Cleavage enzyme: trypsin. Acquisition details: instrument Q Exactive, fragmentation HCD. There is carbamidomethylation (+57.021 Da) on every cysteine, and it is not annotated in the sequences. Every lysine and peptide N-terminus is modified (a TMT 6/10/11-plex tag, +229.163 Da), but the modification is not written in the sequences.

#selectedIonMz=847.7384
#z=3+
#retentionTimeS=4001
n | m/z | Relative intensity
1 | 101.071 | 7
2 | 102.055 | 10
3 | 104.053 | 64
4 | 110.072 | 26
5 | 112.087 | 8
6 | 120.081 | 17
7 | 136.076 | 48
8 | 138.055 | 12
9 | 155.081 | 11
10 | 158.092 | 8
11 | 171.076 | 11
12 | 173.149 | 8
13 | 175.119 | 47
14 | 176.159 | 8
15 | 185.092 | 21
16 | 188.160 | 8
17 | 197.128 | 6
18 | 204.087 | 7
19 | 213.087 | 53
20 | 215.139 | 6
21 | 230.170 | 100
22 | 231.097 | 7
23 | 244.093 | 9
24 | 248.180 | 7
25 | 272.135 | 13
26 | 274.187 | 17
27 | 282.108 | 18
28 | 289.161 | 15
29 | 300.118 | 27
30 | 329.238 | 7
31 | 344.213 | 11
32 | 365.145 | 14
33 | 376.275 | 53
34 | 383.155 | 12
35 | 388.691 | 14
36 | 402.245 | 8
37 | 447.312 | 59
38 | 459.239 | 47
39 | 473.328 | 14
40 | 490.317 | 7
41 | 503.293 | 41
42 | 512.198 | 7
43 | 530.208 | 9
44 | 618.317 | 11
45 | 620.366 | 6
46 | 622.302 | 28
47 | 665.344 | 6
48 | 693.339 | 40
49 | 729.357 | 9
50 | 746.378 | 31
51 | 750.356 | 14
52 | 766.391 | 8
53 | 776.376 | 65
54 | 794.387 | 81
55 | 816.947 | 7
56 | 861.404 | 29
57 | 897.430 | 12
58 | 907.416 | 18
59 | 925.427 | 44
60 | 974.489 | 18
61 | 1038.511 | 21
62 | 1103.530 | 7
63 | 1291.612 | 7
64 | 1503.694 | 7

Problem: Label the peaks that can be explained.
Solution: 175.119 -> y1; 289.161 -> y2; 402.245 -> y3; 503.293 -> y4; 618.317 -> y5; 746.378 -> y6; 861.404 -> y7; 974.489 -> y8; 1103.530 -> y9; 1291.612 -> y11; 1503.694 -> y13; 344.213 -> b1; 459.239 -> b2; 622.302 -> b3; 693.339 -> b4; 794.387 -> b5; 925.427 -> b6; 1038.511 -> b7; 158.092 -> y1-NH3; 272.135 -> y2-NH3; 729.357 -> y6-NH3; 776.376 -> b5-H2O; 907.416 -> b6-H2O; 665.344 -> a4; 766.391 -> a5; 897.430 -> a6; 185.092 -> int. PD-CO; 197.128 -> int. TI-H2O; 213.087 -> int. PD; 215.139 -> int. TI; 231.097 -> int. TE; 244.093 -> int. DQ; 282.108 -> int. PDS-H2O; 300.118 -> int. PDS; 530.208 -> int. PDSTE; 101.071 -> Q immonium; 102.055 -> E immonium; 104.053 -> M immonium; 112.087 -> R-NH3 immonium; 136.076 -> Y immonium; 230.170 -> cleaved tag

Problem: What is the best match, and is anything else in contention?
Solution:
1) NDYATMLPDSTEIDQDTINR (firm)

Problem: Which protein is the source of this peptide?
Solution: Collagen alpha-2(VI) chain (COL6A2, P12110), residues 214 to 233.

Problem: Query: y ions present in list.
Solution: y1, y2, y3, y4, y5, y6, y7, y8, y9, y11 and y13.

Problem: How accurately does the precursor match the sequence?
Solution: The theoretical m/z is 847.7374, which gives an error of +1.2 ppm.

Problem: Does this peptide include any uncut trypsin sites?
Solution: There are none.